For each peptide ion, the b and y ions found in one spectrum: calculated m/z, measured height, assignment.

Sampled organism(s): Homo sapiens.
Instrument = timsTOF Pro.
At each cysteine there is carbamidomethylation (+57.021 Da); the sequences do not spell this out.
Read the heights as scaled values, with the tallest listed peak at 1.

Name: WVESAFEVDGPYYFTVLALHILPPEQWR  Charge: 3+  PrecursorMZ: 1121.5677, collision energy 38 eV
286.155 ... 0.90 [b(2)]
502.230 ... 0.55 [b(4)]
573.267 ... 0.88 [b(5)]
720.335 ... 1.00 [b(6)]
925.489 ... 0.49 [y(7)]
948.446 ... 0.69 [b(8)]

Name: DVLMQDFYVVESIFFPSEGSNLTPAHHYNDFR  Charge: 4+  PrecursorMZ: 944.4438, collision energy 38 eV
426.193 ... 0.90 [y(6)++]
587.286 ... 0.44 [b(5)]
786.371 ... 0.07 [y(13)++]
971.446 ... 1.00 [y(17)++]
1012.444 ... 0.78 [b(8)]
1044.980 ... 0.39 [y(18)++]
1118.514 ... 0.47 [y(19)++]

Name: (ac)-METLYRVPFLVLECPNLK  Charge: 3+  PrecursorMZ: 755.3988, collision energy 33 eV
303.101 ... 0.87 [b(2)]
471.293 ... 0.90 [y(4)]
631.323 ... 1.00 [y(5)]
646.839 ... 0.89 [b(10)++]
760.366 ... 0.41 [y(6)]
836.397 ... 0.69 [b(6)]
873.450 ... 0.41 [y(7)]
874.482 ... 0.94 [y(14)++]
935.466 ... 0.70 [b(7)]
981.548 ... 0.70 [y(16)++]
1046.069 ... 0.85 [y(17)++]

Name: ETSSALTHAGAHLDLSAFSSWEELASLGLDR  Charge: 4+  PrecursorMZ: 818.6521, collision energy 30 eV
290.146 ... 0.66 [y(2)]
403.230 ... 0.32 [y(3)]
405.162 ... 0.26 [b(4)]
460.251 ... 0.48 [y(4)]
487.269 ... 0.40 [y(9)++]
551.791 ... 0.58 [y(10)++]
573.336 ... 0.55 [y(5)]
638.818 ... 0.58 [b(13)++]
644.830 ... 0.53 [y(11)++]
660.367 ... 1.00 [y(6)]
690.330 ... 0.44 [b(7)]
731.405 ... 0.45 [y(7)]
752.873 ... 0.29 [b(15)++]
796.389 ... 0.11 [b(16)++]
831.908 ... 0.29 [b(17)++]
844.489 ... 0.33 [y(8)]
905.442 ... 0.39 [b(18)++]
948.958 ... 0.49 [b(19)++]
973.531 ... 0.15 [y(9)]
992.474 ... 0.33 [b(20)++]
1085.514 ... 0.09 [b(21)++]
1102.574 ... 0.58 [y(10)]
1150.035 ... 0.21 [b(22)++]
1214.556 ... 0.66 [b(23)++]

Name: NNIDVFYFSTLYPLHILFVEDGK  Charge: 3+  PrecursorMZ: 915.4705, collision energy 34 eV
204.134 ... 0.86 [y(2)]
342.177 ... 0.71 [b(3)]
448.204 ... 0.70 [y(4)]
457.204 ... 1.00 [b(4)]
556.273 ... 0.45 [b(5)]
634.356 ... 0.85 [y(11)++]
694.341 ... 0.42 [y(6)]
703.341 ... 0.66 [b(6)]
807.425 ... 0.57 [y(7)]
866.404 ... 0.60 [b(7)]
866.469 ... 0.32 [y(15)++]
1021.535 ... 0.82 [y(17)++]
1095.069 ... 0.87 [y(18)++]
1144.604 ... 0.74 [y(19)++]
1170.652 ... 0.34 [y(10)]
1202.117 ... 0.63 [y(20)++]
1267.704 ... 0.58 [y(11)]